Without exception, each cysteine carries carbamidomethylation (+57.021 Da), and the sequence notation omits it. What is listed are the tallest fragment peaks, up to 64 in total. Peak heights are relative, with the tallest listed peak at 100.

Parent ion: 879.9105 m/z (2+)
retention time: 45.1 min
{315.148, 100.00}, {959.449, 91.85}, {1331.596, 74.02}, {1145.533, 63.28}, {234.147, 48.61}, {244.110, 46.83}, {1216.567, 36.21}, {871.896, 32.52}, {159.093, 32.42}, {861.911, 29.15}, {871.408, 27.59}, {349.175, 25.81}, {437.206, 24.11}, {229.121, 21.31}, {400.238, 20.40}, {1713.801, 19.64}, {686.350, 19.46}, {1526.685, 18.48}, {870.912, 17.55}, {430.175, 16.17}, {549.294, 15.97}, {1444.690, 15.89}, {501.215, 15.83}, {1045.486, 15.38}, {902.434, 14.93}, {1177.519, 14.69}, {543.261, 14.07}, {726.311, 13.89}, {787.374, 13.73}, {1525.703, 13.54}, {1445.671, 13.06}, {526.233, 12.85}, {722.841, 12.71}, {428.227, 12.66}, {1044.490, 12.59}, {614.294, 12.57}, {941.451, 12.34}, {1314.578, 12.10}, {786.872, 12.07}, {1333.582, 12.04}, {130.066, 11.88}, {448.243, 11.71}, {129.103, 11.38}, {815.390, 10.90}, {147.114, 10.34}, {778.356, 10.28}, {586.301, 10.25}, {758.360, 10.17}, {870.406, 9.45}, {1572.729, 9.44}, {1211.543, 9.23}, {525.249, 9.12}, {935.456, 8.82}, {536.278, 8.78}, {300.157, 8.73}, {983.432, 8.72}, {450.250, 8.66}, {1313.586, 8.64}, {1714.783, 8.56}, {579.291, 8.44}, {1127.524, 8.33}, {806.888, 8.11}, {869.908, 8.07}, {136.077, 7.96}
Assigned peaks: y1 (147.114) | y2 (234.147) | y3 (349.175) | y4 (448.243) | y5 (549.294) | y6 (686.350) | y7 (815.390) | y8 (902.434) | y9 (959.449) | y10 (1145.533) | y11 (1216.567) | y12 (1331.596) | y13 (1444.690) | y13²⁺ (722.841) | y14²⁺ (758.360) | y15 (1572.729) | y15²⁺ (786.872) | b2 (244.110) | b3 (315.148) | b4 (428.227) | b5 (543.261) | b6 (614.294) | b14 (1525.703) | y1-H2O (129.103) | y9-H2O (941.451) | y10-H2O (1127.524) | y12-H2O (1313.586) | y12-NH3 (1314.578) | y15-NH3²⁺ (778.356) | b5-H2O (525.249) | a4 (400.238) | a6 (586.301) | precursor-H2O²⁺ (870.912) | precursor-NH3²⁺ (871.408) | internal ID (229.121) | internal AID (300.157) | internal DAWG (430.175) | immonium W (159.093) | y15²⁺ 13C (787.374)
ID: WGAIDAWGSEHTVDSK
How sure: 0.99
Other possibilities: nothing close
Elemental formula: C78H111N21O26; Calculated mass: 1757.8009 Da; Error: +3.1 ppm; Share of listed intensity explained: 73%; Protein: Carbonic anhydrase 5B, mitochondrial (CA5B, Q9Y2D0); Location: 133-148; Species: Homo sapiens; Measured neutral mass: 1757.806 Da

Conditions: The sample was prepared from Homo sapiens. MS2 fragmentation method: HCD.